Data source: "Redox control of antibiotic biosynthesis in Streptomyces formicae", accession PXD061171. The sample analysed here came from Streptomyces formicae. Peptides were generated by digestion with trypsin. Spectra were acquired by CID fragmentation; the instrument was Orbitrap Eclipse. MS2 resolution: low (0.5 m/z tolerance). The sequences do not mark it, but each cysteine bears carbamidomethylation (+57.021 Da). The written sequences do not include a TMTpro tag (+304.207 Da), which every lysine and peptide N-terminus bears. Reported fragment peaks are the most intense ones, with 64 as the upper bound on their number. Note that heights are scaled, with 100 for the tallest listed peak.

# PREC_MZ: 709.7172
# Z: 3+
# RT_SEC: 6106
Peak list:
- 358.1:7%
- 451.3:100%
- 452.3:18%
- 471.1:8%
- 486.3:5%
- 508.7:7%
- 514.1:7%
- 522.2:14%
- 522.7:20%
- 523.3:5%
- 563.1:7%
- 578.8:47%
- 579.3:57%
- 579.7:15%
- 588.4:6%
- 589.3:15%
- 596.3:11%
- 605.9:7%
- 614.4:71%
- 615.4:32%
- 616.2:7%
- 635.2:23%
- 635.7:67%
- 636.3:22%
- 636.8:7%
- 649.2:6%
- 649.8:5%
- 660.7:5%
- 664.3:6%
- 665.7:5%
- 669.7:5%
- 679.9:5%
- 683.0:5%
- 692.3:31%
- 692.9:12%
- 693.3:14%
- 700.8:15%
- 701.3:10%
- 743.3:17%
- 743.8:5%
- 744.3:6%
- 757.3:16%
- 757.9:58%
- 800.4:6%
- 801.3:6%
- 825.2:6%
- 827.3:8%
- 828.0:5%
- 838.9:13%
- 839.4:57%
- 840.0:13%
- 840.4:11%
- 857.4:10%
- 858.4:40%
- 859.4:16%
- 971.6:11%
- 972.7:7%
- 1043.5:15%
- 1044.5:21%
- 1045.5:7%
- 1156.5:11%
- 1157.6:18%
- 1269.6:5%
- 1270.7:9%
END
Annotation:
m/z 451.3: y1+ +K
m/z 614.4: y2+ +Y
m/z 743.3: y3+ +E
m/z 858.4: y4+ +D
m/z 971.6: y5+ +L
m/z 486.3: y5++
m/z 1270.7: y7+ +WL
m/z 664.3: y8++ +G
m/z 596.3: b3+ +AGY
m/z 800.4: b5+ +GF
m/z 857.4: b6+ +G
m/z 1043.5: b7+ +W
m/z 522.7: b7++
m/z 1156.5: b8+ +L
m/z 579.3: b8++
m/z 1269.6: b9+ +L
m/z 692.9: b10++ +D
m/z 635.7: y7++ or b9++
m/z 757.3: b11++ or y10-H2O++
m/z 838.9: b12++ or y11-H2O++
m/z 452.3: y1+ isotope
m/z 615.4: y2+ isotope
m/z 859.4: y4+ isotope
m/z 972.7: y5+ isotope
Suggested sequence: AGYGFGWLLDEYK - 99%
PTMs: only the fixed ones
Chemical formula: C90[13C]14H149N17[15N]4O26
Monoisotopic mass: 2126.1334 Da
Intensity explained: 52%
Cleavages seen: 9 of 12
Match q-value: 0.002
Protein match: Peptidase S8/S53 domain-containing protein (KY5_5080, A0A291QEW0)
Protein positions: 741-753
Taxon: Streptomyces formicae
Observed mass: 2126.130 Da
Peptide ends: one end was not made by the enzyme